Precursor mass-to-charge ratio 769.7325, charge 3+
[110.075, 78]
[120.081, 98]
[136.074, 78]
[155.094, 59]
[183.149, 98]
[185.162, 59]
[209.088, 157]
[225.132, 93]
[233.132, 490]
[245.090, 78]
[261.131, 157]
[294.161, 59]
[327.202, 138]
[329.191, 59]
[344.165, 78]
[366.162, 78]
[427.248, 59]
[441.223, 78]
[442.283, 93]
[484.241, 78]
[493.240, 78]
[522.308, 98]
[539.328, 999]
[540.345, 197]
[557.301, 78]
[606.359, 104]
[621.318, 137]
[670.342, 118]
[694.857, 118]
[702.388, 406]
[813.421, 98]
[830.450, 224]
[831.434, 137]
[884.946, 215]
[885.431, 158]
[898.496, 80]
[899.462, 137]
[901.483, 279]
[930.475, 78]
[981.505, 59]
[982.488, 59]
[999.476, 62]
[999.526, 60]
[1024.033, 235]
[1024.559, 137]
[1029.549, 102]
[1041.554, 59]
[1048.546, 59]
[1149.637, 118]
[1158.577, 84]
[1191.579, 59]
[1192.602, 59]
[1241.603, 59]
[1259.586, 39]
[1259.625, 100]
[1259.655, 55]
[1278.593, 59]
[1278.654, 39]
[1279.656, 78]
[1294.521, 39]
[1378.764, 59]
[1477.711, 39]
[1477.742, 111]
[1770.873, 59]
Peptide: M[Oxidation]IPTKPM[Oxidation]VVETFAQYPPLGR, probability 99%
PTMs: oxidation on M1 and oxidation on M7; Formula: C105H167N25O29S2; Theoretical neutral mass: 2306.1803 Da; Mass error: -2.0 ppm; Share of listed intensity explained: 60%; Bond coverage: 11 of 19; Neutral mass: 2306.176 Da; Order taken from the database: M1-I2, P3-K5, P6-V8, P17-R20
Fragment annotation: 120.081 imm F | 136.074 imm Y | 233.132 a2 | 261.131 b2 | 294.161 b5^2 | 327.202 internal PTK | 344.165 internal PM[Oxidation]V | 441.223 b4-H2O | 442.283 y4 | 522.308 y5-NH3 | 539.328 y5 | 621.318 b11-H2O^2 | 694.857 b12-H2O^2 | 702.388 y6 | 813.421 y7-NH3 | 830.450 y7 | 884.946 b15^2 | 901.483 y8 | 930.475 b8 | 1024.033 y18^2 | 1029.549 b9 | 1048.546 y9 | 1158.577 b10 | 1241.603 b11-H2O | 1259.625 b11 | 1278.654 y11 | 1477.742 b13

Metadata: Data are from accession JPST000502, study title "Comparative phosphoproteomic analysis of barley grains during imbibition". Recorded for this sample: organism: Hordeum vulgare; strain: Golden Promise; material: embryo; extract: phosphopeptide enrichment (HAMMOC, titania). enzyme=trypsin. The instrument in this experiment was TripleTOF 5600.